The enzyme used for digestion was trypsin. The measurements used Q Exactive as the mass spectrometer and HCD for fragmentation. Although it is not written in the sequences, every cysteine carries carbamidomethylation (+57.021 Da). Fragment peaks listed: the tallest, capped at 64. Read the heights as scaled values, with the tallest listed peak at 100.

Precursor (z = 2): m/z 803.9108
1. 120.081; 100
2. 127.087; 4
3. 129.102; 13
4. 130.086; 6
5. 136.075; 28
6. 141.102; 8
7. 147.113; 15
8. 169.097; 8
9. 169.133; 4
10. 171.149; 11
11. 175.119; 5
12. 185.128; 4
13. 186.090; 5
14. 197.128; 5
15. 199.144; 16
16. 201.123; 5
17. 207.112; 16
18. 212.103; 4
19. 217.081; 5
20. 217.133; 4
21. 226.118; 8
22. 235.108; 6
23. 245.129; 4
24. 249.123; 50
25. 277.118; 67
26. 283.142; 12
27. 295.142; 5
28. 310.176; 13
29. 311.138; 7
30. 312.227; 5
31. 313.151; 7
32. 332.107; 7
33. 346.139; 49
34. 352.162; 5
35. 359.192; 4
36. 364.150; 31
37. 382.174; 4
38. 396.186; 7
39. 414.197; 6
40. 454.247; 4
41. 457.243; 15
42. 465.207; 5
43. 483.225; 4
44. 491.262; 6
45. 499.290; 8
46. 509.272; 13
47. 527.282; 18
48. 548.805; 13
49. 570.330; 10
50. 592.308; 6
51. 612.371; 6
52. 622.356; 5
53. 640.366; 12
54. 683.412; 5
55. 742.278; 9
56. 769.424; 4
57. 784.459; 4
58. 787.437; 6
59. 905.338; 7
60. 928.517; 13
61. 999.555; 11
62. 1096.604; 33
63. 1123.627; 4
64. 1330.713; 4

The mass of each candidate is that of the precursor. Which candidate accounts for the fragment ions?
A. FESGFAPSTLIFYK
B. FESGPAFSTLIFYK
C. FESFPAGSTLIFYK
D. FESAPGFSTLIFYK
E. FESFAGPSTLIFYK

Which one? C, FESFPAGSTLIFYK.

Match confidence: firm
Peak assignments:
120.081	immonium F
129.102	y1-H2O
130.086	y1-NH3
136.075	immonium Y
141.102	int(PA-CO)
147.113	y1
169.097	int(PA)
207.112	int(SF-CO)
217.081	int(ES)
217.133	int(FP-CO)
226.118	int(PAG)
235.108	int(SF)
245.129	int(FP)
249.123	a2
277.118	b2
283.142	int(FY-CO)
310.176	y2
311.138	int(FY)
313.151	int(PAGS)
346.139	b3-H2O
359.192	int(GSTL)
364.150	b3
414.197	int(PAGST)
457.243	y3
527.282	int(PAGSTL)
548.805	y10^2
570.330	y4
683.412	y5
784.459	y6
928.517	y8
999.555	y9
1096.604	y10
1330.713	y12